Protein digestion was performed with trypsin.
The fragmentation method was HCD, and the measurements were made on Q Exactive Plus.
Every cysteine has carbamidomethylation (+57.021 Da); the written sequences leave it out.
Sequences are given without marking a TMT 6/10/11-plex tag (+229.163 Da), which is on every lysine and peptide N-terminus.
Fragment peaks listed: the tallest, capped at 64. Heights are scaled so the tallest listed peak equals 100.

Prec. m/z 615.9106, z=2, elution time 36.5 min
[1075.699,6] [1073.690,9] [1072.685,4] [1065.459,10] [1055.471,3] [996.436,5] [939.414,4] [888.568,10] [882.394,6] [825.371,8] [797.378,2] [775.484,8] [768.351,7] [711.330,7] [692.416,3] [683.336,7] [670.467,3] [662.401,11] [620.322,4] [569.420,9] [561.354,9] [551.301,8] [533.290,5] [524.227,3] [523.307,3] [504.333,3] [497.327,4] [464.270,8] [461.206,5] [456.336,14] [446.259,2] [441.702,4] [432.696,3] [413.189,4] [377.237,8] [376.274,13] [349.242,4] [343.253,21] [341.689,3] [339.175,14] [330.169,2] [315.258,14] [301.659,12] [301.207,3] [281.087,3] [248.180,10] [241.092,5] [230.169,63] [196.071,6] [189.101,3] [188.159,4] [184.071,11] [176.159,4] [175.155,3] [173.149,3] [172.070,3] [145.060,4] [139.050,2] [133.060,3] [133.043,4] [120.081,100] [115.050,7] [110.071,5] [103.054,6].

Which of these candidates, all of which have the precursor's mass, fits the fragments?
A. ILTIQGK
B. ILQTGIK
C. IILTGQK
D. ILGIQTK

Result: C, IILTGQK.

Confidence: 99%
Fragment ions: intact tag (230.17) | a1+ (315.26) | b1+ (343.25) | y1+ (376.27) | b2+ (456.34) | y2+ (504.33) | y3+ (561.35) | b3+ (569.42) | y4+ (662.40) | b4+ (670.47) | y5+ (775.48) | y6+ (888.57)